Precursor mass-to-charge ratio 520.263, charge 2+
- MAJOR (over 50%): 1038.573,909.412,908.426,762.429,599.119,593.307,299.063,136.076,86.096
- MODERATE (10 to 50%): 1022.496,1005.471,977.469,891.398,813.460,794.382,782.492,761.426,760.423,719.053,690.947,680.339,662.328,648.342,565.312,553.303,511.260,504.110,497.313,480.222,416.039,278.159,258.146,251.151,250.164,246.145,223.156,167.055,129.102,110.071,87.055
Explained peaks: immonium L/I 86.096 | immonium N 87.055 | immonium H 110.071 | a2 223.156 | y2 246.145 | b2 251.151 | b4 480.222 | p-H2O^2 511.260 | a5 565.312 | b5 593.307 | b6-H2O 662.328 | b6 680.339 | b7 794.382 | b8-NH3 891.398 | b8 908.426
Match: HLDNISNNL
Posterior probability: 0.99
Could also be: none
Molecular formula: C43H70N14O16 | Intensity explained: 34% | Backbone bonds with an ion: 6 of 8 | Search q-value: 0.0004 | Protein's organism: Homo sapiens | Measured neutral mass: 1038.511 Da

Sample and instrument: The sample originates from Homo sapiens. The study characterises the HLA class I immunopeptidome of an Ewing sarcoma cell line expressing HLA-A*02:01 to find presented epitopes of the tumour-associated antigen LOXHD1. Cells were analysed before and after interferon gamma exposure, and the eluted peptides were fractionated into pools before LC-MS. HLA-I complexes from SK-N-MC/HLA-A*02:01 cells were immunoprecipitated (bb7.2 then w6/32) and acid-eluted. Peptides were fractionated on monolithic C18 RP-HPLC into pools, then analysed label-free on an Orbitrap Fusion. The sample: run type: fraction series; strain: SK-N-MC expressing HLA-A*02:01; material: cells; health: Ewing sarcoma; treatment: untreated; extract: HLA class I peptides (bb7.2 immunoprecipitation); fraction: 6. Measurement was carried out with no protease digestion. MS used: Orbitrap Fusion.